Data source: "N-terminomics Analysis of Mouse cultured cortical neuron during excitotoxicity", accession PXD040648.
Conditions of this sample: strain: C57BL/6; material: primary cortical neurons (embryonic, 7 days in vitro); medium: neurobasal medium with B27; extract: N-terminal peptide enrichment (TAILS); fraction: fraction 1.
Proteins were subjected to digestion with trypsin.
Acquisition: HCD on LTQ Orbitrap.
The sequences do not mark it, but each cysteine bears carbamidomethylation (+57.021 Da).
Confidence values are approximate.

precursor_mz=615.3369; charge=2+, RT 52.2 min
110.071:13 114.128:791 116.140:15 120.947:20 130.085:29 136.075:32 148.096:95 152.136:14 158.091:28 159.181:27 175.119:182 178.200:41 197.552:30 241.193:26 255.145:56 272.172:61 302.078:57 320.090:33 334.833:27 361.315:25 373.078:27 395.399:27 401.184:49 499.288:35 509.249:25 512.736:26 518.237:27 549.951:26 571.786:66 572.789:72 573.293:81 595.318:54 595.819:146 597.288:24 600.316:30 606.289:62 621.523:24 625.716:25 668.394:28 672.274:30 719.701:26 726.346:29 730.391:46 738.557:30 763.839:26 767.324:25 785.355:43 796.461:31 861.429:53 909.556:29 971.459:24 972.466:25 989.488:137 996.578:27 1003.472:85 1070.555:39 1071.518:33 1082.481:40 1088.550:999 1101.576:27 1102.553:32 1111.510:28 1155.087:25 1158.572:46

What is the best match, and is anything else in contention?
(+28.03)-IVQMSGNSLPR
Confidence: 0.90

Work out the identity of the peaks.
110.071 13 unknown
114.128 791 a1
116.140 15 unknown
120.947 20 unknown
130.085 29 unknown
136.075 32 unknown
148.096 95 unknown
152.136 14 unknown
158.091 28 y1-NH3
159.181 27 unknown
175.119 182 y1
178.200 41 unknown
197.552 30 unknown
241.193 26 b2
255.145 56 y2-NH3
272.172 61 y2
302.078 57 unknown
320.090 33 unknown
334.833 27 unknown
361.315 25 unknown
373.078 27 unknown
395.399 27 unknown
401.184 49 unknown
499.288 35 unknown
509.249 25 unknown
512.736 26 unknown
518.237 27 unknown
549.951 26 unknown
571.786 66 unknown
572.789 72 unknown
573.293 81 unknown
595.318 54 unknown
595.819 146 unknown
597.288 24 unknown
600.316 30 unknown
606.289 62 unknown
621.523 24 unknown
625.716 25 unknown
668.394 28 unknown
672.274 30 unknown
719.701 26 unknown
726.346 29 unknown
730.391 46 y7
738.557 30 unknown
763.839 26 unknown
767.324 25 unknown
785.355 43 unknown
796.461 31 unknown
861.429 53 y8
909.556 29 unknown
971.459 24 y9-H2O
972.466 25 y9-NH3
989.488 137 y9
996.578 27 unknown
1003.472 85 unknown
1070.555 39 y10-H2O
1071.518 33 y10-NH3
1082.481 40 unknown
1088.550 999 y10
1101.576 27 unknown
1102.553 32 unknown
1111.510 28 unknown
1155.087 25 unknown
1158.572 46 unknown

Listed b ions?
b2.

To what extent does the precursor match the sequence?
Since the calculated m/z is 615.3372, the error works out to -0.4 ppm.